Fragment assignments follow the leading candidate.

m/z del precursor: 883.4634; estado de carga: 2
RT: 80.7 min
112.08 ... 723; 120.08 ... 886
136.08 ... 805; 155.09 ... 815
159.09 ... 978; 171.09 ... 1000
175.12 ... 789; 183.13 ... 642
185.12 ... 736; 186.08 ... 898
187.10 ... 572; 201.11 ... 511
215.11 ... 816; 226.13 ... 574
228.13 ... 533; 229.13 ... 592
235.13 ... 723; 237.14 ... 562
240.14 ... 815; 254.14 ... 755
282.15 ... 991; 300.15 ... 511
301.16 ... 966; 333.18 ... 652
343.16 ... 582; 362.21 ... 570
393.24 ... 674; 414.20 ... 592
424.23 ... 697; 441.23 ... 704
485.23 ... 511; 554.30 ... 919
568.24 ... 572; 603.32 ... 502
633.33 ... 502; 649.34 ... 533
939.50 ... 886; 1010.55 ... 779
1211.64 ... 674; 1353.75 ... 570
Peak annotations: 175.12 (y1+ +R), 939.50 (y8+), 1010.55 (y9+ +A), 186.08 (b2+ +NA), 414.20 (b4+ +LD), 485.23 (b5+ +A), 120.08 (imm. F), 136.08 (imm. Y)
Match: NALDAASLAYQGFGVLR
Confidence in the match: fairly high, 90%
Calculated mass: 1764.9159 Da | Intensity explained: 22% | Bond coverage: 6 of 16 | Residues whose order the peaks leave open: N1-A2, L3-D4, A6-L8, Y10-L16

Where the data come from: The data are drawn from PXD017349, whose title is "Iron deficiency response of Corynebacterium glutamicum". Material from Corynebacterium glutamicum ATCC 13032 was analysed. Sample details: strain: ATCC 13032; genotype: wild type; material: cells; medium: glucose minimal medium; time: late exponential phase; treatment: regular iron; dose: 36 µM iron. Proteolysis: trypsin. Instrument = TripleTOF 6600.